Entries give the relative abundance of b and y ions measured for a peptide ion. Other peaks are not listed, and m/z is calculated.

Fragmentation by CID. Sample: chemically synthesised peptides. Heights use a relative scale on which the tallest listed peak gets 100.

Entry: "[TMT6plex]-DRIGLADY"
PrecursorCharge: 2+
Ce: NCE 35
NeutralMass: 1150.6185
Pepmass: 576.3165
masses: [297.108, 345.197, 392.748, 428.266, 485.780, 501.298, 807.436, 855.525]
heights: [2, 4, 2, 4, 100, 1, 4, 1]
label: ["y2", "b1", "b5^2", "b6^2", "b7^2", "b2", "y7", "b6"]

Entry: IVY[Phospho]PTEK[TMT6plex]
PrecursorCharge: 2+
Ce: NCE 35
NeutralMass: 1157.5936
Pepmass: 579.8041
masses: [213.160, 352.213, 376.276, 456.189, 473.728, 505.318, 523.262, 553.242, 606.366, 654.290, 703.419, 783.332, 946.448]
heights: [8, 4, 20, 88, 49, 7, 12, 19, 4, 1, 100, 7, 23]
label: ["b2", "y4^2", "y1", "b3", "y5^2", "y2", "y6^2", "b4", "y3", "b5", "y4", "b6", "y5"]

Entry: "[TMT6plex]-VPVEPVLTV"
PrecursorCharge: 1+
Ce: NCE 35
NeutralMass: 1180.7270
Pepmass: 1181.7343
masses: [329.239, 426.291, 525.360, 528.339, 654.402, 657.382, 751.455, 850.524, 853.503, 963.608, 1064.655]
heights: [3, 2, 14, 27, 100, 4, 6, 44, 83, 77, 46]
label: ["b1", "b2", "b3", "y5", "b4", "y6", "b5", "b6", "y8", "b7", "b8"]

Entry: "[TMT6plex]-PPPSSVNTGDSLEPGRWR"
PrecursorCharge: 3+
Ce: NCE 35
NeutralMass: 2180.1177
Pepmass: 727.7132
masses: [327.223, 336.190, 361.198, 400.712, 457.254, 500.770, 517.299, 521.328, 558.283, 574.321, 586.794, 608.361, 637.318, 671.374, 694.339, 695.393, 743.873, 787.390, 794.461, 800.416, 830.906, 879.432, 908.504, 910.971, 913.500, 927.958, 1000.532, 1004.010, 1009.552, 1066.573, 1115.559, 1172.581, 1181.600, 1268.632, 1381.716, 1510.759]
heights: [9, 84, 7, 3, 5, 100, 1, 2, 5, 2, 3, 7, 8, 27, 9, 32, 3, 3, 18, 5, 5, 14, 12, 14, 3, 57, 15, 23, 4, 2, 1, 1, 49, 3, 1, 16]
label: ["b1", "y5^2", "y2", "y6^2", "y7^2", "y8^2", "y3", "b3", "y9^2", "y4", "y10^2", "b4", "y11^2", "y5", "y12^2", "b5", "y13^2", "y14^2", "b6", "y6", "y15^2", "y16^2", "b7", "b16^2", "y7", "y17^2", "y8", "b17^2", "b8", "b9", "y9", "y10", "b10", "b11", "b12", "b13"]